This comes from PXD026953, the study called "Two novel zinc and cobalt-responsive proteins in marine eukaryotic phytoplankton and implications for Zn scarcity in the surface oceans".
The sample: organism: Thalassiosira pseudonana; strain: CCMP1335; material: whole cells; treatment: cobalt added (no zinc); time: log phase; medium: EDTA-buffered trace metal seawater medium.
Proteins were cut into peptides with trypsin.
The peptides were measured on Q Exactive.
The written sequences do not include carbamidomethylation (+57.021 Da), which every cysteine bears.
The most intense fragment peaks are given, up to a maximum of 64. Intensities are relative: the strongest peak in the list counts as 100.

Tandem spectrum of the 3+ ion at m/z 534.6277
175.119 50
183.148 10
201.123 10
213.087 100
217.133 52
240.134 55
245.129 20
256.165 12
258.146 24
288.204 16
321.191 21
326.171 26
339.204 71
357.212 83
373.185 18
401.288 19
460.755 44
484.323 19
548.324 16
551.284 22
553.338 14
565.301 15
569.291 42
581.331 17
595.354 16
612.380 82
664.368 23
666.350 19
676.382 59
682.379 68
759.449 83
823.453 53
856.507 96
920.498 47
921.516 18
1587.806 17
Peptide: EKVPDIPFQM(ox)LLR [99%]
Modified residues: oxidation on M10; Elemental formula: C73H120N18O20S; Calculated mass: 1600.8647 Da; Backbone bonds with an ion: 10 of 12; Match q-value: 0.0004; From protein: Pyruvate carboxylase (THAPSDRAFT_269908, B8CE42); Neutral mass: 1600.861 Da
Peaks accounted for: y1 = 175.119; internal-PD = 213.087; internal-PF-CO = 217.133; b2-H2O = 240.134; internal-PF = 245.129; b2 = 258.146; y2 = 288.204; internal-PDI = 326.171; b3-H2O = 339.204; b3 = 357.212; internal-PFQ = 373.185; y3 = 401.288; y7++ = 460.755; y4-CH4SO = 484.323; y4 = 548.324; b5-H2O = 551.284; b5 = 569.291; y5-CH4SO = 612.380; b6-H2O = 664.368; y5 = 676.382; b6 = 682.379; y6-CH4SO = 759.449; y6 = 823.453; y7-CH4SO = 856.507; y7 = 920.498